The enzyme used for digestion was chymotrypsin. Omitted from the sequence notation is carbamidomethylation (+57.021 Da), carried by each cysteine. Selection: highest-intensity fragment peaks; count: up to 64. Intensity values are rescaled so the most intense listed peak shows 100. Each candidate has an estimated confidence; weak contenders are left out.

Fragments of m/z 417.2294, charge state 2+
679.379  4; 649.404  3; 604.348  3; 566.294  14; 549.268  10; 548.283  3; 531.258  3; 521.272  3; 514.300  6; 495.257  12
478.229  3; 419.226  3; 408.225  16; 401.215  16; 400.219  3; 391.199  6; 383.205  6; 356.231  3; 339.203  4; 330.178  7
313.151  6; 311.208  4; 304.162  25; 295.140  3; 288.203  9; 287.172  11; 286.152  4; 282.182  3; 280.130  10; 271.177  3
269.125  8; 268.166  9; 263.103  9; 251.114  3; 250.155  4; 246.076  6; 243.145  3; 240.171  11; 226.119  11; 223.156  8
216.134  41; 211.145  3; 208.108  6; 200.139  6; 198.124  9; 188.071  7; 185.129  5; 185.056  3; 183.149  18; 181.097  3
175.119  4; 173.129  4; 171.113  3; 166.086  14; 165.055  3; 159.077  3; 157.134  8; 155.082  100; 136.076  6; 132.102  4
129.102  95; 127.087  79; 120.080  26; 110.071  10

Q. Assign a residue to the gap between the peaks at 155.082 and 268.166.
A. The gap equals 113.084 and corresponds to leucine or isoleucine (L/I), which has a residue mass of 113.084.

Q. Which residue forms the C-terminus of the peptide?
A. That is phenylalanine (F).

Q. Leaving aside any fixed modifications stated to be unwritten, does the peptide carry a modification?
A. Nope.

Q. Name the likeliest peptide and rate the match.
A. GPIASKNF
Confidence: very strong

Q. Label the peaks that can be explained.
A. b_2 155.082 | a_2 127.087 | int. SK 216.134 | immonium F 120.080 | int. PI-CO 183.149 | y_3 408.225 | int. ASKN 401.215 | y_1 166.086 | y_5 566.294 | y_4 495.257 | a_3 240.171 | int. ASK 287.172 | y_5-NH3 549.268 | y_2 280.130 | y_2-NH3 263.103 | int. SK-H2O 198.124 | b_3 268.166 | int. IA-CO 157.134 | int. SKN 330.178 | y_3-NH3 391.199 | int. IA 185.129 | y_6 679.379 | b_3-H2O 250.155 | b_4 339.203 | a_4 311.208 | int. PI 211.145 | int. AS 159.077 | int. KN 243.145 | y_4-NH3 478.229 | y_5-H2O 548.283 | int. PIA 282.182

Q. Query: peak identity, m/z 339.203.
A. The peak at m/z 339.203 belongs to b_4, i.e. the first 4 residues (GPIA), charge 1+.

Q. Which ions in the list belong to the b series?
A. b2, b3 and b4.

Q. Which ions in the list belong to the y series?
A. y1, y2, y3, y4, y5 and y6.

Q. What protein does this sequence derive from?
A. ATP synthase subunit beta, mitochondrial (atp-2, P46561), residues 165 to 172.